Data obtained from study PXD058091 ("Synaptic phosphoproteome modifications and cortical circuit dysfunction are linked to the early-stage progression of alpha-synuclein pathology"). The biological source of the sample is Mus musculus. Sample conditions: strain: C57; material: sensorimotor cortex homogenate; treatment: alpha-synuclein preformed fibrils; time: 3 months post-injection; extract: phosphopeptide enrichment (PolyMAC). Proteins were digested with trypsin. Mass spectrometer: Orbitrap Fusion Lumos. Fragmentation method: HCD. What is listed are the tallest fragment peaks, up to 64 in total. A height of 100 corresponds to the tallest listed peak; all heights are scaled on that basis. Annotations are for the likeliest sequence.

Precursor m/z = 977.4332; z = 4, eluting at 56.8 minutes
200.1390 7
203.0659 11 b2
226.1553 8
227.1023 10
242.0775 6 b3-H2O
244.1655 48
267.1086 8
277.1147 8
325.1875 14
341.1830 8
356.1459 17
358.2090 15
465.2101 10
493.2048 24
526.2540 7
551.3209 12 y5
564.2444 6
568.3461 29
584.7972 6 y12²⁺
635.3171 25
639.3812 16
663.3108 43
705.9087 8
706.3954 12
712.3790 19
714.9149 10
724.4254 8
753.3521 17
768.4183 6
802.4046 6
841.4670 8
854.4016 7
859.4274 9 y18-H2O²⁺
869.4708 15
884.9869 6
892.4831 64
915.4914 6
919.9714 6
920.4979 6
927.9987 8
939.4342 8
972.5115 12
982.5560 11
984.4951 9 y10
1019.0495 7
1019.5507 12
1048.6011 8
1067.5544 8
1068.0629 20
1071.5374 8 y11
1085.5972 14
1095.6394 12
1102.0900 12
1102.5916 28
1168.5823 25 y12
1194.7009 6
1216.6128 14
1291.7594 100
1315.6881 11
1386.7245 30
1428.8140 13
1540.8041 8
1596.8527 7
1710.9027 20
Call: DSGQPEDLSHC(cam)PMEEDSEKPAEAQAPSSSATSLFSGK
Chance of being right: 60%
Other candidates: none
Probable co-eluting peptide: VAPEEHPVLLTEAPLNPK [z=2] - y2 244.1655, y3 358.2090, b5 526.2540, y5 568.3461, y6 639.3812, b6 663.3108, y8 869.4708, b9 972.5115, y9 982.5560, b10 1085.5972, y10 1095.6394, y12 1291.7594, b12 1315.6881, b13 1386.7245, y13 1428.8140, b16 1710.9027